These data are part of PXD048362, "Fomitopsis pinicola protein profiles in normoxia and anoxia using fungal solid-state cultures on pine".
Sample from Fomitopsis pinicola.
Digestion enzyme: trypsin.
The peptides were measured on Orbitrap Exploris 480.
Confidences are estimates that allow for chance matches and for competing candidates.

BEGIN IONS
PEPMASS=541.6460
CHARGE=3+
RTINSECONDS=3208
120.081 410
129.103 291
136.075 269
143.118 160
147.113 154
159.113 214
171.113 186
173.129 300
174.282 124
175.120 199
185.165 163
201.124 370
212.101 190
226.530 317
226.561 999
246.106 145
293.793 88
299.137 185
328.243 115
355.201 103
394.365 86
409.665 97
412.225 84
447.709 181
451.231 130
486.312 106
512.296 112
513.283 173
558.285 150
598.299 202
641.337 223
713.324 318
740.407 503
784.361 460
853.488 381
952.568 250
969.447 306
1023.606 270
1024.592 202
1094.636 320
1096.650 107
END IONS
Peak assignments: {"147.113": "y1 +K", "412.225": "y4 +GHA", "513.283": "y5 +T", "641.337": "y6 +Q", "740.407": "y7 +V", "853.488": "y8 +L", "952.568": "y9 +V", "1023.606": "y10 +A", "512.296": "y10(2+)", "1094.636": "y11 +A", "201.124": "b2 +LS", "129.103": "y1-18", "173.129": "a2"}
Peptide call: LSGTAVAAVLVQTGHAK
Conf.: confident
Formula: C71H123N21O22; Precursor error: +0.6 ppm; Explained intensity: 36%; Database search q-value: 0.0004; Neutral mass: 1621.916 Da; Order not fixed by the main ion series: L1-S2, G3-V6, G14-A16
Probable second peptide in the scan: LGQADFFER, charge 2, m/z 541.77; its peaks: b2 171.113, y1 175.120, y3 451.231, y4 598.299, y5 713.324, y6 784.361, y8 969.447